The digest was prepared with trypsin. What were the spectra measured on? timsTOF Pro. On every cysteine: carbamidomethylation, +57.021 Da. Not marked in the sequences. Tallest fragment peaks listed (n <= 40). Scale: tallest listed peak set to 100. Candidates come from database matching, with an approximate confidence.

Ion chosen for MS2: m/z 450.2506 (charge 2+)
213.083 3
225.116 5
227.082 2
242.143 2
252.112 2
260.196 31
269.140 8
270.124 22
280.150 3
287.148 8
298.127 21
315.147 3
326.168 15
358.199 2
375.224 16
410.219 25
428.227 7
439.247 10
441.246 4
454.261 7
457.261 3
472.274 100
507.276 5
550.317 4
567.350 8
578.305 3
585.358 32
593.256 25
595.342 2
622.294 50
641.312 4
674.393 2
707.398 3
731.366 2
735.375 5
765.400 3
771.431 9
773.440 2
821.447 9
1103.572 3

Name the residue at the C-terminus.
Lysine (K)

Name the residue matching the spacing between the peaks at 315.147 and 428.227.
That is a gap of 113.080, so it matches leucine or isoleucine (L/I) (residue mass 113.084).

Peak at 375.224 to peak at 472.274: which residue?
Measured gap 97.050 versus residue mass 97.053: a match to proline (P).

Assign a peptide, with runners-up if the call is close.
QWLPDLK
Match probability: 0.99

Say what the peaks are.
* 260.196 = y2
* 375.224 = y3
* 472.274 = y4
* 585.358 = y5
* 771.431 = y6
* 315.147 = b2
* 428.227 = b3
* 358.199 = y3-NH3
* 454.261 = y4-H2O
* 567.350 = y5-H2O
* 410.219 = b3-H2O
* 622.294 = b5-H2O
* 735.375 = b6-H2O
* 287.148 = a2
* 441.246 = prec-H2O^2
* 326.168 = LPD internal

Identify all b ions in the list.
b2 and b3.